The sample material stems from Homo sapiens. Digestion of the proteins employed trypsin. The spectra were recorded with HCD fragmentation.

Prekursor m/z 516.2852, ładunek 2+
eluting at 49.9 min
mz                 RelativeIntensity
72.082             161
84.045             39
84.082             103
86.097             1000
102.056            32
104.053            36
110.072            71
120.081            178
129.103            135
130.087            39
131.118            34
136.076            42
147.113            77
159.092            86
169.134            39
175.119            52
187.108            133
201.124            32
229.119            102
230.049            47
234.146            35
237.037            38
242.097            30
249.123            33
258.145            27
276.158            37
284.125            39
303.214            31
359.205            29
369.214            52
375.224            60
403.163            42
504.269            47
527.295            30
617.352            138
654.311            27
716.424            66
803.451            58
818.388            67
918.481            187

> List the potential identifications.
LN[Deamidated]SVLEVEK [99%]

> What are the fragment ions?
* 72.082 = imm(V)
* 84.045 = imm(E-H2O)
* 84.082 = imm(K-NH3)
* 86.097 = imm(L/I)
* 102.056 = imm(E)
* 129.103 = y1-H2O
* 130.087 = y1-NH3
* 147.113 = y1
* 187.108 = internal SV
* 201.124 = a2
* 229.119 = b2
* 258.145 = y2-H2O
* 276.158 = y2
* 375.224 = y3
* 504.269 = y4
* 617.352 = y5
* 716.424 = y6
* 803.451 = y7
* 918.481 = y8